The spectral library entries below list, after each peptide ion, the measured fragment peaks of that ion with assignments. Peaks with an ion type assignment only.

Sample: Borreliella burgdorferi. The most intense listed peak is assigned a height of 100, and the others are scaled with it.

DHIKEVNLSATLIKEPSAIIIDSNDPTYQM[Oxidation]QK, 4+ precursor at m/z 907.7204
129.102	16	y1-H2O
136.076	6	immonium Y
147.113	8	y1
229.118	8	EV internal
253.093	35	b2
256.129	11	PSA internal
258.145	8	y2-NH3
317.110	9	DSN internal
366.178	28	b3
369.214	13	PSAI internal
422.207	25	y3
432.137	8	DSND internal
456.219	23	y7++
482.299	7	PSAII internal
533.240	8	y4-NH3
550.266	16	y4
595.813	13	b11-H2O++
604.819	11	b11++
649.331	8	y5-CH4SO
652.356	10	b12-H2O++
713.330	21	y5
722.385	10	b6
814.379	14	y6
846.471	11	b15++
846.973	14	b15++ 13C
847.433	48	y7-CH4SO
911.431	100	y7
949.510	20	b8
962.461	7	y8-CH4SO
965.027	12	b18-H2O++
974.033	48	b18++
1021.569	11	b19-H2O++
1022.070	16	b19-NH3++
1026.460	21	y8
1030.574	49	b19++
1031.076	68	b19++ 13C
1087.116	23	b20++
1107.582	12	b10
1140.501	15	y9
1163.536	7	y10-CH4SO
1190.621	8	b11-H2O
1208.627	12	b11
1227.529	17	y10
1278.560	13	y11-CH4SO
1303.701	7	b12-H2O
1321.712	17	b12
1325.541	10	y11-NH3
1342.559	24	y11
1434.795	45	b13
1438.627	7	y12-NH3
1455.640	12	y12
1691.927	7	b15
Chance of being right: 0.99

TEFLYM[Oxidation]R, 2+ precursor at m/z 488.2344
84.045	6	immonium E-H2O
86.097	15	immonium L/I
102.055	8	immonium E
120.081	50	immonium F
136.076	8	immonium Y
158.093	3	y1-NH3
175.119	18	y1
203.103	76	a2
213.087	3	b2-H2O
231.098	56	b2
233.165	9	FL-CO internal
258.156	3	y2-CH4SO
261.160	4	FL internal
322.155	5	y2
360.156	3	b3-H2O
378.167	6	b3
421.220	23	y3-CH4SO
485.218	33	y3
534.304	32	y4-CH4SO
598.302	22	y4
681.373	100	y5-CH4SO
745.371	47	y5
810.415	9	y6-CH4SO
874.412	3	y6
Chance of being right: 0.99